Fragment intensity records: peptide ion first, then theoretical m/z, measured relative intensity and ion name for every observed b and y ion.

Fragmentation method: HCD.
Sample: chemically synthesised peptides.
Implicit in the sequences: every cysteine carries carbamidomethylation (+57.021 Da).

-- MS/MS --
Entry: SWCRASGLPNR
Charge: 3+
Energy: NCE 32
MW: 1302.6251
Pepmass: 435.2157
(175.119,30) y1
(193.611,6) y3++
(274.119,7) b2
(289.162,4) y2
(386.215,32) y3
(499.299,2) y4
(508.243,1) b9++
(515.764,100) y9++
(556.320,6) y5
(608.804,13) y10++
(643.352,6) y6
(714.389,7) y7
(805.341,6) b7

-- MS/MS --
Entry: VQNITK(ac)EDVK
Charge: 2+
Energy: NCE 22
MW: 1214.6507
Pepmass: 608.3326
(147.113,5) y1
(228.134,59) b2
(246.181,7) y2
(342.177,18) b3
(361.208,4) y3
(455.261,16) b4
(490.251,5) y4
(494.769,3) y8++
(556.309,2) b5
(558.798,20) y9++
(660.356,9) y5
(726.414,2) b6
(761.404,48) y6
(855.457,2) b7
(874.488,16) y7
(970.484,6) b8
(988.531,100) y8
(1069.552,3) b9
(1116.589,2) y9

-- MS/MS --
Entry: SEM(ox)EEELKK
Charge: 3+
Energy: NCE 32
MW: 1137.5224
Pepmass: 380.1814
(147.113,100) y1
(194.650,21) y3++
(217.082,39) b2
(275.208,60) y2
(364.117,9) b3
(388.213,3) y6++
(388.292,32) y3
(461.731,11) y7++
(493.160,4) b4
(517.334,21) y4
(646.377,29) y5
(775.420,23) y6